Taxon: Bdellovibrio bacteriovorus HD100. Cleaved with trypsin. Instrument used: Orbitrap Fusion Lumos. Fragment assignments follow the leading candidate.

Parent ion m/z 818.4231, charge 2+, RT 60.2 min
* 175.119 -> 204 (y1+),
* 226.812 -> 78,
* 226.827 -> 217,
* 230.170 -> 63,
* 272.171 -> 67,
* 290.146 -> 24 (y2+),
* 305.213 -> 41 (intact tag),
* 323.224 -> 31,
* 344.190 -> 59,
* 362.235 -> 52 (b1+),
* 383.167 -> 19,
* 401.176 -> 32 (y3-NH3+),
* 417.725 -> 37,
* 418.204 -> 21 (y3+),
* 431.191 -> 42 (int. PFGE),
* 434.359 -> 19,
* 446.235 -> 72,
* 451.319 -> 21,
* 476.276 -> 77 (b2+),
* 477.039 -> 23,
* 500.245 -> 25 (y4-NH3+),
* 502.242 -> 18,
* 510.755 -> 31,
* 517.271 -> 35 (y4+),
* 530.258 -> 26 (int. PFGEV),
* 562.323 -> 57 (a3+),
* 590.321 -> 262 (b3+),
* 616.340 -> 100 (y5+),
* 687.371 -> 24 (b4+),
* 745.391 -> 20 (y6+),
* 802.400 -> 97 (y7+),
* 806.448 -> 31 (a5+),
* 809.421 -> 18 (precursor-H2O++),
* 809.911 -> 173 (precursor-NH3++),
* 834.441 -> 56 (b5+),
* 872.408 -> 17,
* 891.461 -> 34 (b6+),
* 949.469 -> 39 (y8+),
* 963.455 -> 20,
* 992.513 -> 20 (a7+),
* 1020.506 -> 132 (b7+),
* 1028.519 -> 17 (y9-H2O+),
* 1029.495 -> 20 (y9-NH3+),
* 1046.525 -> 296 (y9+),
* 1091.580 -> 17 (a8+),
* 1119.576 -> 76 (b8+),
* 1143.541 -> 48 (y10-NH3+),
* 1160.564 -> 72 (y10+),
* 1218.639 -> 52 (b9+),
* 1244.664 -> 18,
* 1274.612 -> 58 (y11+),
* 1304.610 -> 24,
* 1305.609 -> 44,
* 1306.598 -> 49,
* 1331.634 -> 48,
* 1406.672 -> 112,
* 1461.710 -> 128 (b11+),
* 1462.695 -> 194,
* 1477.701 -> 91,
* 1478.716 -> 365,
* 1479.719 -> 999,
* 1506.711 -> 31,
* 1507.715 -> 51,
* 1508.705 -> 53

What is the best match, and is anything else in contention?
(+304.21)-GNNPFGEVVQDR, probability 0.99

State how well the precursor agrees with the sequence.
Taking 818.4241 as the calculated m/z, the error equals -1.3 ppm.

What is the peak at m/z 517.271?
What appears at m/z 517.271 is y4+, namely the last 4 residues (VQDR), charge 1+.

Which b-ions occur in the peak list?
b1, b2, b3, b4, b5, b6, b7, b8, b9 and b11.